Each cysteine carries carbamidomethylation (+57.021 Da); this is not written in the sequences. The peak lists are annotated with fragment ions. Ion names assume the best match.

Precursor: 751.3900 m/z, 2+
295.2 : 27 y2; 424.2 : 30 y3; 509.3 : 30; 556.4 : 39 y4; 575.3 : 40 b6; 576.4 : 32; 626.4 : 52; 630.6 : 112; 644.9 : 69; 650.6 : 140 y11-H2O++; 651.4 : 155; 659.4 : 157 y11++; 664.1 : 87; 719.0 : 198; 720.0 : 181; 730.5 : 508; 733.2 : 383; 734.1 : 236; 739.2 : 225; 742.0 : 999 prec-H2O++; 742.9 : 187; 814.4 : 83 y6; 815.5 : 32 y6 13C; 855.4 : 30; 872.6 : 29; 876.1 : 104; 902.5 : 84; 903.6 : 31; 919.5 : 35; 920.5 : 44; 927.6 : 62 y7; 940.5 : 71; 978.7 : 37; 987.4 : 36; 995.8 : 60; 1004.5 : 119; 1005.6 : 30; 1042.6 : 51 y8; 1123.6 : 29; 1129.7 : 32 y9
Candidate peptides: {"LASTSDIEEK(+4)ENR(+6)": 0.99}
Mods: a SILAC label on K10 and a heavy SILAC label on R13 | Calculated mass: 1500.7665 Da | Error: -0.7 ppm | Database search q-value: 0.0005 | Protein: Protein phosphatase 1 regulatory subunit 12A (PPP1R12A, O14974) | Residues: 505-517 | Taxon: Homo sapiens | Measured neutral mass: 1500.765 Da

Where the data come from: Biological source: Homo sapiens. Sample details: strain: 293T; material: cell lysate; extract: streptavidin affinity purification. The peptides come from proteins digested with trypsin. Note that the instrument was LTQ Orbitrap Velos. Low-resolution MS/MS; allow 0.5 m/z on fragment masses.